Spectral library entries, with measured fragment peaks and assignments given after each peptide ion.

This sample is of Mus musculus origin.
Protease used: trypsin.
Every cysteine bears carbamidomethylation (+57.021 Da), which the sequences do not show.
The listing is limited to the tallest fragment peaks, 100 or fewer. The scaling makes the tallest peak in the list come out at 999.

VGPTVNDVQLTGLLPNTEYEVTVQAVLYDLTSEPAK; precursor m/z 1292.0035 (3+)
101.0710 | 84 imm Q
129.1018 | 238 a2
130.0860 | 119 y1-NH3
138.0547 | 318
143.5122 | 72
147.1128 | 183 y1
147.4496 | 74
168.0654 | 106
173.6028 | 77
188.0014 | 80
201.1231 | 112 y2-NH3
204.0860 | 324
212.1022 | 152 int(PN)
275.2388 | 105
276.5190 | 76
293.1105 | 129 int(EY)
295.1396 | 166 int(PNT-H2O)
299.1698 | 109 int(VQA)
312.1545 | 94
313.1502 | 298 int(PNT)
315.2028 | 999 y3
392.1788 | 86 int(YEV)
420.1559 | 106
424.1796 | 100
426.2318 | 195 y4-H2O
442.1928 | 247 int(PNTE)
444.2419 | 209 y4
481.2820 | 79
531.2768 | 315 y5
575.3078 | 90
605.2547 | 204 int(PNTEY)
632.3236 | 202 y6
665.3209 | 123 b7-H2O
683.3341 | 110 b7
706.2980 | 86
734.3006 | 417 int(PNTEYE)
745.4046 | 204 y7
765.3876 | 100 b8-NH3
783.4115 | 110
833.3611 | 240
860.4409 | 384 y8
861.4414 | 420 y8 isotope
899.3829 | 114
910.4572 | 142 b9
916.4007 | 319
921.4616 | 126
934.4007 | 95
1006.5250 | 215 b10-NH3
1015.4662 | 139
1023.5077 | 809 y9
1107.5668 | 175 b11-NH3
1124.5870 | 114 b11
1136.5818 | 364 y10
1137.5928 | 476 y10 isotope
1138.5692 | 196
1164.5701 | 123 b12-NH3
1181.6162 | 102 b12
1233.5817 | 138
1235.6552 | 420 y11
1278.6840 | 115
1293.6455 | 239
1294.6918 | 272 b13
1295.7048 | 375 b13 isotope
1296.6917 | 156
1306.6854 | 349 y12
1390.7784 | 141 b14-NH3
1407.7874 | 542 b14
1408.7844 | 546 b14 isotope
1417.7224 | 158 y13-NH3
1434.7324 | 304 y13
1435.7473 | 390 y13 isotope
1534.8175 | 215
1635.8604 | 253
Est. probability: 99%

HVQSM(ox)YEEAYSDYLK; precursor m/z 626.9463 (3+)
102.0552 | 102 imm E
110.0712 | 36 imm H
120.0807 | 148
129.1022 | 73 y1-H2O
130.0858 | 56 y1-NH3
136.0757 | 211 imm Y
143.1175 | 35
147.1127 | 128 y1
171.1122 | 22
172.0710 | 76
186.0902 | 23
204.1013 | 23
215.1386 | 14
223.1076 | 14
230.1492 | 23
231.1126 | 310
237.1337 | 23 b2
240.1342 | 76
243.1119 | 21
248.1604 | 153
249.1231 | 472
251.1021 | 16
259.1078 | 140
260.1961 | 20 y2
262.1181 | 37
268.1287 | 19
272.1721 | 16
274.1210 | 14
277.1185 | 105
277.1519 | 21
285.1542 | 36
291.1275 | 30 b5-H2O++
293.1119 | 25
299.1743 | 43
319.1396 | 20
327.1695 | 37
328.1282 | 27
333.0851 | 66
335.6654 | 16
347.1345 | 17
347.1819 | 22 b3-H2O
355.1594 | 31
361.2455 | 54
365.1920 | 16 b3
366.1305 | 25
373.1503 | 259 b6-NH3++
385.1487 | 19
387.2014 | 46
402.1740 | 25
412.1604 | 19
423.2564 | 21 y3
430.1716 | 334
431.1655 | 34
434.2149 | 18 b4-H2O
446.1715 | 32
448.1809 | 31
452.2239 | 15 b4
472.2140 | 18
480.2284 | 21
497.2462 | 25
498.2345 | 154
515.2593 | 18
516.2505 | 21
521.2752 | 164
526.2210 | 17
529.2016 | 21
533.2708 | 24
538.2877 | 16 y4
543.2600 | 28
545.2567 | 14
547.2170 | 38
581.2462 | 23 b5-H2O
599.2592 | 78 b5
609.2860 | 21
618.2908 | 15
625.3202 | 34 y5
636.3013 | 88
675.3135 | 26
693.3226 | 999
734.3200 | 16
762.3230 | 38 b6
788.3811 | 64 y6
806.4075 | 175
807.4010 | 17
814.3410 | 13
859.4144 | 30 y7
863.4275 | 346
873.4137 | 23
881.4635 | 14
886.4817 | 18
905.1613 | 13
942.4315 | 33
959.4580 | 16
960.4422 | 76
976.4606 | 16
977.4708 | 330
988.4609 | 48 y8
993.5265 | 21
1020.4117 | 19 b8
1135.5052 | 26
Est. probability: 99%

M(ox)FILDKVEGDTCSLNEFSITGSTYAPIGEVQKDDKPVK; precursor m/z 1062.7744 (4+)
120.0813 | 93 imm F
129.1022 | 164 y1-H2O
130.0865 | 77 y1-NH3
136.0758 | 105 imm Y
138.0549 | 215
147.1128 | 102 y1
157.1332 | 201
168.0655 | 122
173.1281 | 82
185.1284 | 182
204.0867 | 175
218.1495 | 110
226.0817 | 71 int(NE-H2O)
243.1334 | 114
244.0931 | 220 int(NE)
267.1159 | 205 a2
295.1108 | 370 b2
314.1707 | 91
333.1766 | 100
343.2344 | 320 y3
366.1391 | 100
372.1756 | 79
391.1624 | 96 int(NEF)
397.2083 | 68 int(PIGE)
402.1608 | 80
408.1943 | 678 b3
462.2169 | 108
471.3297 | 277 y4
521.2832 | 83 b4
563.2622 | 235
581.2643 | 82
586.3553 | 169 y5
633.3068 | 129 b11++
634.3053 | 322
636.3087 | 158 b5
659.3134 | 81
701.3869 | 73 y6
702.3275 | 168
711.3315 | 89
713.3225 | 91 b12++
726.9156 | 297 y13++
727.4277 | 196
729.3427 | 87
745.3438 | 140
747.8328 | 108 b13-H2O++
762.4047 | 215
762.9260 | 105
763.3692 | 110
784.3707 | 127
804.3710 | 81 b14-H2O++
839.3888 | 79
843.9565 | 119 y15++
848.3845 | 93
861.3802 | 75
863.4733 | 205 b7
875.4447 | 142
876.4370 | 108
877.3596 | 86
894.4760 | 125 y16++
903.9163 | 71
912.9103 | 96
925.9123 | 70 b16-H2O++
934.9207 | 364 b16++
938.0007 | 130 y17++
938.5041 | 165 y17++ isotope
957.5152 | 108 y18-H2O++
966.5073 | 722 y18++
986.4679 | 88
992.5121 | 247 b8
999.4798 | 83
1005.4851 | 122
1008.5035 | 84 y19-NH3++
1017.0283 | 999 y19++
1043.4712 | 78 b18-NH3++
1073.5763 | 370 y20++
1110.5787 | 98
1117.0903 | 678 y21++
1119.5098 | 278
1164.5406 | 141 b10
1165.5428 | 217
1190.6273 | 510 y22++
1191.1146 | 444
1242.6631 | 201 y11
1246.6270 | 78 y23-NH3++
1248.5586 | 247
1255.1385 | 115 y23++
1255.6429 | 198 y23++ isotope
1265.6083 | 112 b11
1312.1741 | 210 y24++
1313.6541 | 68
1322.6057 | 82
1361.6299 | 146
1425.6166 | 71 b12
1452.8054 | 546 y13
1490.6805 | 68
1491.6785 | 79
1512.6729 | 88 b13
1523.8658 | 166 y14
1524.8319 | 75
1625.7573 | 70 b14
Est. probability: 99%

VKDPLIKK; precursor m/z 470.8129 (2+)
101.0708 | 34
101.1077 | 13 imm K
102.0551 | 40
104.0533 | 15
110.0714 | 202
112.0874 | 29
113.0711 | 17
115.0870 | 23
116.0708 | 19
119.0816 | 20
120.0809 | 27
127.0867 | 15
128.0706 | 14
129.0661 | 17
129.1022 | 999 y1-H2O
130.0863 | 107 y1-NH3
136.0757 | 109
139.0868 | 18
145.0969 | 22
147.1126 | 165 y1
155.0808 | 28
157.0962 | 12
158.0919 | 30
159.0761 | 14
171.0763 | 15
171.1491 | 15
173.0914 | 23
173.1279 | 43
175.1188 | 123
181.0965 | 20
183.1493 | 58
185.0911 | 16
189.0868 | 13
193.0963 | 43
195.0751 | 14
199.0703 | 15
199.1070 | 22
201.1229 | 20
211.1437 | 85 b2-NH3
213.0869 | 20
217.0808 | 17
226.1178 | 38
226.1552 | 18
228.1704 | 67 b2
230.1132 | 15
230.1493 | 13
240.1335 | 20
242.1859 | 48
244.1302 | 28
244.1651 | 67
253.0914 | 20
257.1962 | 33 y2-H2O
258.1446 | 28
272.1249 | 57
272.1712 | 14
275.2075 | 97 y2
276.1567 | 17
324.2282 | 34 int(PLI)
325.1878 | 15 b3-H2O
326.1703 | 100 b3-NH3
343.2006 | 106 b3
352.1771 | 15
355.1973 | 16
365.7009 | 15
367.2446 | 25
388.2893 | 32 y3
412.7653 | 26 y7-NH3++
421.2167 | 13
421.2787 | 122 y7++
427.2368 | 17
439.2534 | 44 int(DPLI)
448.7546 | 16
452.3220 | 38 int(PLIK)
454.2733 | 19
460.2318 | 12
461.7651 | 38
462.2589 | 78
463.2286 | 15
491.2215 | 14
497.2506 | 15
501.3759 | 16 y4
517.2698 | 17
532.3058 | 12
567.3485 | 28
574.2948 | 47
579.3604 | 14
580.4162 | 15
583.2613 | 15
586.3246 | 13
588.3301 | 35
598.4280 | 343 y5
662.2933 | 15
666.4116 | 21 b6
695.4432 | 27 y6-H2O
696.4275 | 13 y6-NH3
703.3458 | 18
713.4586 | 230 y6
818.3625 | 14
826.4435 | 21
841.5573 | 58 y7
Est. probability: 99%